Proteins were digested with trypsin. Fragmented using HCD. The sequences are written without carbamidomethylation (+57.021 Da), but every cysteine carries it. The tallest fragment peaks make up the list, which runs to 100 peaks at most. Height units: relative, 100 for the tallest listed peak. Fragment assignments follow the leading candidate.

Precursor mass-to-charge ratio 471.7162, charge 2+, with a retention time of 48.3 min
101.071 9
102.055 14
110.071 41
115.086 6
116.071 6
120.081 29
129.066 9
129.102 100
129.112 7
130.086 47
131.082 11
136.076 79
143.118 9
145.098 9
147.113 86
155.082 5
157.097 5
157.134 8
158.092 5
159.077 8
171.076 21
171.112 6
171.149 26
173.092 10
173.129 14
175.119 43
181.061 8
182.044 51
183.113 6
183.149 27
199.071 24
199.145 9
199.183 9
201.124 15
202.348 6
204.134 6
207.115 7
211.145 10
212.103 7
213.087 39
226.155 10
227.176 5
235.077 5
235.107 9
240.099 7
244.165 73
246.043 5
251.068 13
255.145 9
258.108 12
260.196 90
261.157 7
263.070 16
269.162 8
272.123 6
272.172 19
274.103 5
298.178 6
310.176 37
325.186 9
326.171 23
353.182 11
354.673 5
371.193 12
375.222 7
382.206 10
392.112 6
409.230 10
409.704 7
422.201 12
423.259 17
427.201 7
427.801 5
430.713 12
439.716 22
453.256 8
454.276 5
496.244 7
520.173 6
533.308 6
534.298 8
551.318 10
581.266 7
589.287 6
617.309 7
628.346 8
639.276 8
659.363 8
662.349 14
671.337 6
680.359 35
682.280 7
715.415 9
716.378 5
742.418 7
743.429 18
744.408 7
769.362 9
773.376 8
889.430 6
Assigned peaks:
- y1, 147.11
- y2, 310.18
- y3, 423.26
- y4, 551.32
- y5, 680.36
- b2, 263.07
- b3, 392.11
- b4, 520.17
- y1-18, 129.10
- y1-17, 130.09
- y4-18, 533.31
- y4-17, 534.30
- y5-18, 662.35
- b2-64, 199.07
- a2, 235.08
- precursor-64^2, 439.72
- int EQL-18, 353.18
- int EQL, 371.19
- Q immonium, 101.07
- E immonium, 102.06
- Y immonium, 136.08
Sequences that fit:
* DM[+15.9949]EQLYK: 0.99
Modifications: oxidation on M2
Chemical formula: C40H63N9O15S
Monoisotopic mass: 941.4164 Da
Error: +1.5 ppm
Share of listed intensity explained: 36%
Backbone bonds with an ion: 5 of 6
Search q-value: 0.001
Neutral mass: 941.418 Da
Order not fixed by the main ion series: D1-M2